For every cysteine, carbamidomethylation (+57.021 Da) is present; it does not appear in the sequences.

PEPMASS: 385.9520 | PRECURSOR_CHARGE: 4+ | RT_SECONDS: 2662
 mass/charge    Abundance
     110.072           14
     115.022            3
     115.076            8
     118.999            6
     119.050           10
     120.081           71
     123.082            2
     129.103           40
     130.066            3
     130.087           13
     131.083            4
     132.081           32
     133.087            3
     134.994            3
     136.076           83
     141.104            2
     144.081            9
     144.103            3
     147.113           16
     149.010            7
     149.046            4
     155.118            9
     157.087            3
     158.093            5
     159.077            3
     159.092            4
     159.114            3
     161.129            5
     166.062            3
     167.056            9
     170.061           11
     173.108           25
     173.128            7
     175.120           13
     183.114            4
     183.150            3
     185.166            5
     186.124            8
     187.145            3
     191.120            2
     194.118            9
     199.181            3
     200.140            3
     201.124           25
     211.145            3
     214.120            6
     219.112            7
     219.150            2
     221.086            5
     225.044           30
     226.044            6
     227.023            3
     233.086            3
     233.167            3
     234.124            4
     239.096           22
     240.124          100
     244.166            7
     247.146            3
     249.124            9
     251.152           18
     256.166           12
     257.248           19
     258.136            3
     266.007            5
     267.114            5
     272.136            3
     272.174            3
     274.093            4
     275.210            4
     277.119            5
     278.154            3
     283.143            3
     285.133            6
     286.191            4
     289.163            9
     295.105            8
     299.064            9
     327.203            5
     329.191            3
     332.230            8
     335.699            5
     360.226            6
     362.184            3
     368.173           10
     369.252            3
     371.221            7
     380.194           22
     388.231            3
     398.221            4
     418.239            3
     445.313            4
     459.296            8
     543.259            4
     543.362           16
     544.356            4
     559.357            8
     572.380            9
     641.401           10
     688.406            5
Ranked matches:
#1 LHEYYFENLGKK, very high, 99%
Mods: none
Theoretical neutral mass: 1539.7722 Da
Matched intensity: 33%
Observed mass: 1539.779 Da
Fragment assignments:
110.07	immonium H
120.08	immonium F
129.10	y1-H2O
130.09	y1-NH3
136.08	immonium Y
147.11	y1
251.15	b2
272.14	b4²⁺
275.21	y2
332.23	y3
335.70	y6-H2O²⁺
362.18	b3-H2O
380.19	b3
418.24	y7²⁺
445.31	y4
543.26	b4
559.36	y5
688.41	y6

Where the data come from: The study covers Candidatus Kuenenia stuttgartensis and Candidatus Brocadia sapporoensis. Sample conditions: material: enrichment culture biomass. The digest was prepared with trypsin. Fragment spectra were generated by HCD and measured on Q Exactive.